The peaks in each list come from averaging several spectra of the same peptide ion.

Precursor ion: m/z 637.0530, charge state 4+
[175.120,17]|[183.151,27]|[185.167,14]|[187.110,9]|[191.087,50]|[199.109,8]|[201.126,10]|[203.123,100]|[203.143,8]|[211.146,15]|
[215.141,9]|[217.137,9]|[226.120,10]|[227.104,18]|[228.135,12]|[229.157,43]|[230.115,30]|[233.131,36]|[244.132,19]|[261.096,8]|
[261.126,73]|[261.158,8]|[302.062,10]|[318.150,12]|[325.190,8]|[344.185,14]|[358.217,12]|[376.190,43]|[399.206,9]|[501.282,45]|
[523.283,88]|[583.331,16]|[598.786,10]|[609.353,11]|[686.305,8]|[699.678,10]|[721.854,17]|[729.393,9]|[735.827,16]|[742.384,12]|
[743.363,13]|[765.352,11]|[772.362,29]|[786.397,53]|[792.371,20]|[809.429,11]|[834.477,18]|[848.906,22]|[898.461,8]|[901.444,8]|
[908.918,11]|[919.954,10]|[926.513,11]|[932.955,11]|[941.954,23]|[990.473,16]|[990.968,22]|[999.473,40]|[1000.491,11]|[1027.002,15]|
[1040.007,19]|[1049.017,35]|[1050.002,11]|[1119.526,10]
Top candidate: VMSMVDSVLLVVDAFDGPMPQTR and a potassium ion in place of a proton (+37.956 Da), position not fixed by the fragments (99%)
Organism: Escherichia coli
Matched peaks: y1 (175.120) | y4 (501.282) | y6 (729.393) | y7 (786.397) | y8 (901.444) | y10 (1119.526) | y12^2 (686.305) | y13^2 (735.827) | y14^2 (792.371) | y15^2 (848.906) | y16^2 (898.461) | y17^2 (941.954) | y18^2 (999.473) | y19^2 (1049.017) | b3 (318.150) | y17-H2O^2 (932.955) | y18-H2O^2 (990.473) | y18-NH3^2 (990.968) | y19-H2O^2 (1040.007) | a2 (203.123)

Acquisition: The sample was prepared from Escherichia coli. Tandem mass spectra were obtained by HCD.